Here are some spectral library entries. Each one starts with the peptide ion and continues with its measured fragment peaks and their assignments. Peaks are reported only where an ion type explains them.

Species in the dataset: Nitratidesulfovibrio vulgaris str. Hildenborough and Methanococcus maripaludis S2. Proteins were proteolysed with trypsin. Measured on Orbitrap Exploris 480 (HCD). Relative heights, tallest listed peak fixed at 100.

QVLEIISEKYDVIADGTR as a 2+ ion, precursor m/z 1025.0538
[175.120,7] y1
[200.140,24] a2
[210.124,4] b2-H2O
[228.135,25] b2
[243.134,14] int LE
[323.208,6] b3-H2O
[324.193,11] b3-NH3
[333.189,52] y3
[341.220,15] b3
[342.203,5] int VLE
[356.219,8] int LEI
[448.218,6] y4
[452.250,13] b4-H2O
[453.235,22] b4-NH3
[470.262,44] b4
[519.251,12] y5
[555.355,6] a5
[565.338,9] b5-H2O
[566.322,13] b5-NH3
[583.347,29] b5
[632.338,12] y6
[677.338,5] y12²⁺
[679.409,6] b6-NH3
[696.435,8] b6
[731.407,22] y7
[733.884,5] y13²⁺
[734.380,6] y13²⁺ isotope
[790.419,8] y14²⁺
[846.434,16] y8
[854.944,10] y15²⁺
[911.488,21] y16²⁺
[1009.498,37] y9
[1016.052,34] parent-H2O²⁺
[1016.542,100] parent-NH3²⁺
[1137.594,26] y10
[1266.633,18] y11
[1318.684,5] b11
[1353.669,63] y12
[1466.756,42] y13
[1579.830,14] y14
[1708.893,6] y15
[1709.893,8] y15 isotope
Posterior probability: 0.99

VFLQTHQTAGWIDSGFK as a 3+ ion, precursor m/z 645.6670
[110.072,100] H immonium
[120.081,56] F immonium
[129.102,74] y1-H2O
[130.087,17] y1-NH3
[147.113,43] y1
[159.092,6] W immonium
[219.150,35] a2
[247.145,17] b2
[438.235,13] y4
[553.261,11] y5
[666.346,12] y6
[673.830,9] y12²⁺
[724.352,8] y13²⁺
[779.378,7] y14-H2O²⁺
[779.880,9] y14-H2O²⁺ isotope
[788.375,49] y14²⁺
[844.928,25] y15²⁺
[909.450,18] y8
[918.460,18] y16²⁺
[980.487,10] y9
[1081.538,13] y10
[1209.593,9] y11
Posterior probability: 0.99